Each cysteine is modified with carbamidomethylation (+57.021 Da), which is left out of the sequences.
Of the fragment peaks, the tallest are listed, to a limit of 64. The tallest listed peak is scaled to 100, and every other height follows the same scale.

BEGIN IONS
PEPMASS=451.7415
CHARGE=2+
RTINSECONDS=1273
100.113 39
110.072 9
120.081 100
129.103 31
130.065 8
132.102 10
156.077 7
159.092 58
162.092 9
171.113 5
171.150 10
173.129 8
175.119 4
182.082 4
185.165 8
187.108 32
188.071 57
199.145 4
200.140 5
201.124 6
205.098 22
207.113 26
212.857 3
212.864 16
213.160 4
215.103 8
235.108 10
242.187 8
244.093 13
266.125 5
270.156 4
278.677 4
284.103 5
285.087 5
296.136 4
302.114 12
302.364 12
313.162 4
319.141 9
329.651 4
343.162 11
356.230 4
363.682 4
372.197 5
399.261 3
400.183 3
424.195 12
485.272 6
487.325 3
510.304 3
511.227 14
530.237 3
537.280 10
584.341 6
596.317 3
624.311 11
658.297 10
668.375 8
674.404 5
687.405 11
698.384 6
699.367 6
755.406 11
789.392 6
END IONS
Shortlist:
1) FSGTHQII: 40%
2) FSGTHQIL: 40%
3) something else: 20%
Marked peaks, taking the likeliest candidate:
mz,ion
110.072,imm H
120.081,imm F
132.102,y1
207.113,a2
235.108,b2
296.136,internal-GTH
329.651,b6++
424.195,internal-GTHQ
510.304,y4
530.237,b5
658.297,b6
668.375,y6
755.406,y7

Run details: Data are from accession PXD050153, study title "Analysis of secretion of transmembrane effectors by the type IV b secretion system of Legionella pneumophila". organism=Legionella pneumophila. Sucrose gradient membrane fractionation into 12 fractions, optional 8 M urea extraction, SDS-PAGE, in-gel trypsin/chymotrypsin digestion; Easy-nLC 1200 reversed phase 57 or 87 min gradient, Q Exactive HF data-dependent HCD. Digestion protease: trypsin. How were the ions fragmented? By HCD.